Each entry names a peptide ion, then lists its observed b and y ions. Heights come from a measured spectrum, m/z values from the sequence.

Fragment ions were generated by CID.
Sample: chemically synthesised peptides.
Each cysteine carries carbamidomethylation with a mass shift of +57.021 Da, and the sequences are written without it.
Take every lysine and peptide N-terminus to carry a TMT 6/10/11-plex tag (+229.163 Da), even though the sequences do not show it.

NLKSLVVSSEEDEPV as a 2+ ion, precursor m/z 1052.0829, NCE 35
mz 606.9077 intens 80 <b7++>
mz 650.4236 intens 40 <b8++>
mz 693.9397 intens 20 <b9++>
mz 758.4610 intens 90 <b10++>
mz 814.5551 intens 30 <b3>
mz 822.9822 intens 120 <b11++>
mz 880.4957 intens 739 <b12++>
mz 901.5871 intens 10 <b4>
mz 945.0170 intens 999 <b13++>
mz 990.4262 intens 10 <y9>
mz 993.5434 intens 70 <b14++>
mz 1014.6712 intens 40 <b5>
mz 1113.7396 intens 80 <b6>
mz 1212.8080 intens 90 <b7>
mz 1299.8401 intens 10 <b8>
mz 1515.9147 intens 10 <b10>
mz 1759.9526 intens 10 <y14>
mz 1889.0267 intens 30 <b13>

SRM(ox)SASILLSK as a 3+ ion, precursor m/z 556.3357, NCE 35
mz 237.1553 intens 20 <b2++>
mz 288.6996 intens 30 <y3++>
mz 310.6730 intens 10 <b3++>
mz 345.2416 intens 20 <y4++>
mz 354.1890 intens 20 <b4++>
mz 376.2757 intens 270 <y1>
mz 389.7076 intens 30 <b5++>
mz 401.7836 intens 10 <y5++>
mz 433.2236 intens 130 <b6++>
mz 445.2996 intens 20 <y6++>
mz 463.3078 intens 939 <y2>
mz 473.3033 intens 50 <b2>
mz 480.8182 intens 60 <y7++>
mz 489.7656 intens 400 <b7++>
mz 524.3342 intens 40 <y8++>
mz 546.3077 intens 999 <b8++>
mz 576.3918 intens 629 <y3>
mz 597.8519 intens 10 <y9++>
mz 602.8497 intens 709 <b9++>
mz 646.3657 intens 250 <b10++>
mz 689.4759 intens 480 <y4>
mz 778.4079 intens 10 <b5>
mz 802.5599 intens 50 <y5>
mz 865.4399 intens 20 <b6>
mz 889.5920 intens 20 <y6>
mz 960.6291 intens 20 <y7>
mz 978.5240 intens 70 <b7>
mz 1047.6611 intens 10 <y8>
mz 1091.6080 intens 40 <b8>

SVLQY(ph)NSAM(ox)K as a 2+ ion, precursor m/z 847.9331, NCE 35
mz 317.2022 intens 440 <b1>
mz 376.2757 intens 519 <y1>
mz 398.2152 intens 160 <y5++>
mz 416.2707 intens 999 <b2>
mz 523.3112 intens 170 <y2>
mz 529.3547 intens 759 <b3>
mz 594.3483 intens 140 <y3>
mz 640.3014 intens 30 <y8++>
mz 657.4133 intens 509 <b4>
mz 681.3802 intens 190 <y4>
mz 689.8356 intens 30 <y9++>
mz 795.4232 intens 240 <y5>
mz 900.4429 intens 240 <b5>
mz 1014.4859 intens 330 <b6>
mz 1038.4529 intens 270 <y6>
mz 1101.5179 intens 130 <b7>
mz 1166.5115 intens 120 <y7>
mz 1172.5551 intens 200 <b8>
mz 1279.5955 intens 779 <y8>
mz 1319.5905 intens 260 <b9>
mz 1378.6639 intens 190 <y9>